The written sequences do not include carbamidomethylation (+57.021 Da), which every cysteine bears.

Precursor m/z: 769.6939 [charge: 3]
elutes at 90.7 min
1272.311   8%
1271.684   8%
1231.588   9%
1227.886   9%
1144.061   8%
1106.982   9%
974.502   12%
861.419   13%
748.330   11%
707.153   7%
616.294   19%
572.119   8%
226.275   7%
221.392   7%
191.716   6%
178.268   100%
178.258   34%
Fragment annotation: 616.294 -> y10(2+) | 861.419 -> y7 | 974.502 -> y8 | 748.330 -> y6 | 1231.588 -> y10
Best candidate: EDQFSALGLDPCLLEDELDK - uncertain

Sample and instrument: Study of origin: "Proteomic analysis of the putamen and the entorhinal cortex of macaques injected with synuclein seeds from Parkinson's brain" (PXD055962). The digesting enzyme was trypsin. For these measurements the instrument was Orbitrap Fusion Lumos and fragmentation was done by HCD.